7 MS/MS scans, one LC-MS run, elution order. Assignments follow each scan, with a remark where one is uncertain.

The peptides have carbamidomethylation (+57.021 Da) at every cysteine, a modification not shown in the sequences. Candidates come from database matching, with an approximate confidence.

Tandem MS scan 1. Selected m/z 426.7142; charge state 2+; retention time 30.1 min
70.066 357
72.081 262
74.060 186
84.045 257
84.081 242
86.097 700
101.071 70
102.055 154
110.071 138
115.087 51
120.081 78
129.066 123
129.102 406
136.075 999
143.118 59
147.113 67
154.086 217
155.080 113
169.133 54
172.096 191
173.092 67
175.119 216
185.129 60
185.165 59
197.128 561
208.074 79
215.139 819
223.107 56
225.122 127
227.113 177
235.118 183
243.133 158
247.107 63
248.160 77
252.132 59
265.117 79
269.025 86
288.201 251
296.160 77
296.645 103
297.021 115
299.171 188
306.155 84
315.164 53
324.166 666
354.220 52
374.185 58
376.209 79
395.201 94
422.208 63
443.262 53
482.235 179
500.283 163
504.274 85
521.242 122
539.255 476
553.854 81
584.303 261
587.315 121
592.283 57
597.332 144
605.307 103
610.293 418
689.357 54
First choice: ELAGSAPHA - 0.99
Calculated mass: 851.4137 Da
Assigned peaks:
70.066 357 imm(P)
72.081 262 none
74.060 186 none
84.045 257 imm(E-H2O)
84.081 242 none
86.097 700 imm(L/I)
101.071 70 int(AG-CO)
102.055 154 a1
110.071 138 imm(H)
115.087 51 none
120.081 78 none
129.066 123 int(AG)
129.102 406 none
136.075 999 none
143.118 59 none
147.113 67 none
154.086 217 none
155.080 113 none
169.133 54 none
172.096 191 none
173.092 67 none
175.119 216 none
185.129 60 int(LA)
185.165 59 none
197.128 561 none
208.074 79 none
215.139 819 a2
223.107 56 none
225.122 127 b2-H2O
227.113 177 y2
235.118 183 int(PH)
243.133 158 b2
247.107 63 none
248.160 77 none
252.132 59 none
265.117 79 none
269.025 86 none
288.201 251 none
296.160 77 b3-H2O
296.645 103 y7-H2O²⁺
297.021 115 none
299.171 188 none
306.155 84 y3-H2O
315.164 53 none
324.166 666 y3
354.220 52 none
374.185 58 none
376.209 79 none
395.201 94 y4
422.208 63 none
443.262 53 none
482.235 179 y5
500.283 163 none
504.274 85 none
521.242 122 y6-H2O
539.255 476 y6
553.854 81 none
584.303 261 none
587.315 121 none
592.283 57 y7-H2O
597.332 144 none
605.307 103 none
610.293 418 y7
689.357 54 none

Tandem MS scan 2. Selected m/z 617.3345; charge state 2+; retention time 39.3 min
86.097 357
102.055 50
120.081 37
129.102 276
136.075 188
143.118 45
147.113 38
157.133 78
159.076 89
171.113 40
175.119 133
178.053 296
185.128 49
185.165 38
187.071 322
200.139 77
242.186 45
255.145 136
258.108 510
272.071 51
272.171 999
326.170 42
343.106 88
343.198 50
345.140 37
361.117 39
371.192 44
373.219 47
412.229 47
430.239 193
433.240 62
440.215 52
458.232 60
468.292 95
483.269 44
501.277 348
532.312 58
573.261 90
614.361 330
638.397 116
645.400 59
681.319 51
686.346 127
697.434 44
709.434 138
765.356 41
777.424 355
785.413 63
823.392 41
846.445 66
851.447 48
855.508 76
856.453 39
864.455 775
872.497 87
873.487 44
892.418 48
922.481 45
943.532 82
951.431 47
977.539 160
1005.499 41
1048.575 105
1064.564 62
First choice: SGYASAALLAGPR - 0.60; or anything else - 0.40
Assigned peaks:
86.097 357 imm(L/I)
102.055 50 none
120.081 37 none
129.102 276 none
136.075 188 imm(Y)
143.118 45 none
147.113 38 none
157.133 78 none
159.076 89 none
171.113 40 none
175.119 133 y1
178.053 296 none
185.128 49 none
185.165 38 none
187.071 322 none
200.139 77 none
242.186 45 none
255.145 136 y2-NH3
258.108 510 none
272.071 51 none
272.171 999 y2
326.170 42 none
343.106 88 none
343.198 50 int(SAAL)
345.140 37 none
361.117 39 none
371.192 44 none
373.219 47 none
412.229 47 none
430.239 193 none
433.240 62 none
440.215 52 none
458.232 60 none
468.292 95 none
483.269 44 none
501.277 348 none
532.312 58 none
573.261 90 none
614.361 330 none
638.397 116 none
645.400 59 none
681.319 51 none
686.346 127 none
697.434 44 y7
709.434 138 none
765.356 41 none
777.424 355 none
785.413 63 none
823.392 41 none
846.445 66 none
851.447 48 none
855.508 76 y9
856.453 39 none
864.455 775 none
872.497 87 none
873.487 44 none
892.418 48 none
922.481 45 none
943.532 82 none
951.431 47 none
977.539 160 none
1005.499 41 none
1048.575 105 none
1064.564 62 none
Likely also present: GEALSYLAGTPR (2+), giving 187.071 -> b2, 258.108 -> b3, 371.192 -> b4, 373.219 -> y3, 430.239 -> y4, 501.277 -> y5, 614.361 -> y6, 777.424 -> y7, 864.455 -> y8, 977.539 -> y9, 1048.575 -> y10

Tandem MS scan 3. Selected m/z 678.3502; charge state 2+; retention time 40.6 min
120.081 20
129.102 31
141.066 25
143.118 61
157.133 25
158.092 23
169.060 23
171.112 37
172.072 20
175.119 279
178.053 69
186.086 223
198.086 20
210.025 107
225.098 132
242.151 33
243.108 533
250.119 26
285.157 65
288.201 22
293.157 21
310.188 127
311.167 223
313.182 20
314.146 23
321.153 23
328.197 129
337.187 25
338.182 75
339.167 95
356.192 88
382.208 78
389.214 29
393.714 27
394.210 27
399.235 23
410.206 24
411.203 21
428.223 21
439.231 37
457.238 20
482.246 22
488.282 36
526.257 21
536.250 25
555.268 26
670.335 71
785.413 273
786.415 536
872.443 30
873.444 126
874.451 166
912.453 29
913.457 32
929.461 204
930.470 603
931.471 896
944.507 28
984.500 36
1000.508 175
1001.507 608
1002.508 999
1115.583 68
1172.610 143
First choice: ANGLAGSPAEVVDR - 0.99
Calculated mass: 1354.6841 Da
Assigned peaks:
120.081 20 none
129.102 31 none
141.066 25 none
143.118 61 none
157.133 25 none
158.092 23 a2
169.060 23 b2-NH3
171.112 37 none
172.072 20 none
175.119 279 y1
178.053 69 none
186.086 223 b2
198.086 20 none
210.025 107 none
225.098 132 b3-H2O
242.151 33 int(GLA)
243.108 533 b3
250.119 26 none
285.157 65 int(NGL)
288.201 22 none
293.157 21 none
310.188 127 none
311.167 223 none
313.182 20 none
314.146 23 none
321.153 23 none
328.197 129 a4
337.187 25 none
338.182 75 b4-H2O
339.167 95 b4-NH3
356.192 88 b4
382.208 78 none
389.214 29 y3
393.714 27 none
394.210 27 none
399.235 23 none
410.206 24 b5-NH3
411.203 21 none
428.223 21 none
439.231 37 none
457.238 20 none
482.246 22 none
488.282 36 y4
526.257 21 none
536.250 25 none
555.268 26 none
670.335 71 none
785.413 273 y7
786.415 536 none
872.443 30 y8
873.444 126 none
874.451 166 none
912.453 29 none
913.457 32 none
929.461 204 y9
930.470 603 none
931.471 896 none
944.507 28 none
984.500 36 none
1000.508 175 y10
1001.507 608 none
1002.508 999 none
1115.583 68 none
1172.610 143 none

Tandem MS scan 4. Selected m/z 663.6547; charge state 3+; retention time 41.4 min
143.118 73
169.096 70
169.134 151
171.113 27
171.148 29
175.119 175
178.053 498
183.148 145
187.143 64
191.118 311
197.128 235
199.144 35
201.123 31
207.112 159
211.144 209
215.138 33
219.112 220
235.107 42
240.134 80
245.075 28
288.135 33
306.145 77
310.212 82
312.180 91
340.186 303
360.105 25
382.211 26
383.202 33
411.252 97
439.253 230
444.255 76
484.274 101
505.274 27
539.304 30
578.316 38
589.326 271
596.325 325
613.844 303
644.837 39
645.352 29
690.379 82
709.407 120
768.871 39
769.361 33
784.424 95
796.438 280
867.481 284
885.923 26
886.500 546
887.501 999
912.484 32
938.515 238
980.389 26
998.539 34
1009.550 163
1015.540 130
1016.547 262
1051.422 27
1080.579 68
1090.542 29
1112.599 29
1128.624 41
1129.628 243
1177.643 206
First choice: FASFDDEPAAAASIGQVHR - 0.99
Calculated mass: 1987.9388 Da
Assigned peaks:
143.118 73 none
169.096 70 none
169.134 151 none
171.113 27 none
171.148 29 none
175.119 175 y1
178.053 498 none
183.148 145 none
187.143 64 none
191.118 311 a2
197.128 235 none
199.144 35 none
201.123 31 none
207.112 159 none
211.144 209 none
215.138 33 none
219.112 220 b2
235.107 42 none
240.134 80 int(PAA)
245.075 28 none
288.135 33 b3-H2O
306.145 77 b3
310.212 82 none
312.180 91 y2
340.186 303 none
360.105 25 int(DDE)
382.211 26 int(PAAAA)
383.202 33 none
411.252 97 y3
439.253 230 none
444.255 76 none
484.274 101 none
505.274 27 y10²⁺
539.304 30 y4
578.316 38 none
589.326 271 y12²⁺
596.325 325 y5
613.844 303 none
644.837 39 y13-H2O²⁺
645.352 29 none
690.379 82 none
709.407 120 y6
768.871 39 y15²⁺
769.361 33 none
784.424 95 none
796.438 280 y7
867.481 284 y8
885.923 26 y17²⁺
886.500 546 none
887.501 999 none
912.484 32 none
938.515 238 y9
980.389 26 b9
998.539 34 none
1009.550 163 y10
1015.540 130 none
1016.547 262 none
1051.422 27 b10
1080.579 68 y11
1090.542 29 none
1112.599 29 none
1128.624 41 none
1129.628 243 none
1177.643 206 y12
Likely also present: VPLEPVTTLAER (2+), giving 197.128 -> b2, 310.212 -> b3, 439.253 -> b4, 690.379 -> y6, 886.500 -> y8, 1015.540 -> y9, 1128.624 -> y10

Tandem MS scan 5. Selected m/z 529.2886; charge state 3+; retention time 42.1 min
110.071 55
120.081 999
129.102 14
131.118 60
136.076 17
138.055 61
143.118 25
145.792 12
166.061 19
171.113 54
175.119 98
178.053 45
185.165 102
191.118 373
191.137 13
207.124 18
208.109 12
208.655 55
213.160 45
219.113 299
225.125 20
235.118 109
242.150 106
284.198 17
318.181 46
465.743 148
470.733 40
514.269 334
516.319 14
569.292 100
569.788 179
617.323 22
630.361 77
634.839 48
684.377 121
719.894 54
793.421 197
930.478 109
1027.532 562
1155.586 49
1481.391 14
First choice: FAVLQPHYNLVER - 0.99
Calculated mass: 1584.8413 Da
Assigned peaks:
110.071 55 imm(H)
120.081 999 imm(F)
129.102 14 none
131.118 60 none
136.076 17 imm(Y)
138.055 61 none
143.118 25 int(AV-CO)
145.792 12 none
166.061 19 none
171.113 54 int(AV)
175.119 98 y1
178.053 45 none
185.165 102 int(VL-CO)
191.118 373 a2
191.137 13 none
207.124 18 int(PH-CO)
208.109 12 none
208.655 55 none
213.160 45 int(VL)
219.113 299 b2
225.125 20 none
235.118 109 int(PH)
242.150 106 int(LQ)
284.198 17 int(AVL)
318.181 46 b3
465.743 148 y7²⁺
470.733 40 none
514.269 334 y8²⁺
516.319 14 y4
569.292 100 y9-H2O²⁺
569.788 179 y9-NH3²⁺
617.323 22 none
630.361 77 y5
634.839 48 y10²⁺
684.377 121 y11²⁺
719.894 54 y12²⁺
793.421 197 none
930.478 109 y7
1027.532 562 y8
1155.586 49 y9
1481.391 14 none

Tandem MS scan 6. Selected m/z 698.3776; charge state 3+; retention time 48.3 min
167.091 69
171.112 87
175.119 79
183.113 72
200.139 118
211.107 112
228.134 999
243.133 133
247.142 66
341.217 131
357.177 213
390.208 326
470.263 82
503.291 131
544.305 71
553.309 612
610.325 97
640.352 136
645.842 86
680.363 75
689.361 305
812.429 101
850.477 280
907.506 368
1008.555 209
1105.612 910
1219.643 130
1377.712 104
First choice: INLEFVSANPTGPIHLGGTR - 0.99
Calculated mass: 2092.1065 Da
Assigned peaks:
167.091 69 none
171.112 87 int(LG)
175.119 79 y1
183.113 72 none
200.139 118 a2
211.107 112 b2-NH3
228.134 999 b2
243.133 133 int(LE)
247.142 66 int(FV)
341.217 131 b3
357.177 213 int(NLE)
390.208 326 y4
470.263 82 b4
503.291 131 y5
544.305 71 y11-H2O²⁺
553.309 612 y11²⁺
610.325 97 y12²⁺
640.352 136 y6
645.842 86 y13²⁺
680.363 75 y14-H2O²⁺
689.361 305 y14²⁺
812.429 101 y16²⁺
850.477 280 y8
907.506 368 y9
1008.555 209 y10
1105.612 910 y11
1219.643 130 y12
1377.712 104 y14

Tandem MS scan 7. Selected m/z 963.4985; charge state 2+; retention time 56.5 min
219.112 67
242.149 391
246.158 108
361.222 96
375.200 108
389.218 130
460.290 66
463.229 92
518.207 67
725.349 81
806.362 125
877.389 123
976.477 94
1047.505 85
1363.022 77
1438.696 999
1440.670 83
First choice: GIAFVPFFAVASATGEDAR - 0.90
Calculated mass: 1924.9683 Da
Assigned peaks:
219.112 67 int(AF)
242.149 391 b3
246.158 108 y2
361.222 96 a4
375.200 108 none
389.218 130 b4
460.290 66 none
463.229 92 none
518.207 67 none
725.349 81 none
806.362 125 y8
877.389 123 none
976.477 94 y10
1047.505 85 y11
1363.022 77 none
1438.696 999 y14
1440.670 83 none

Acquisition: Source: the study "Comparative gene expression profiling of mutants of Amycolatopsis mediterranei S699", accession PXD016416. The biological source of the sample is Amycolatopsis mediterranei S699. The sample: material: cells. The peptides result from digestion with trypsin. Source instrument: Q Exactive.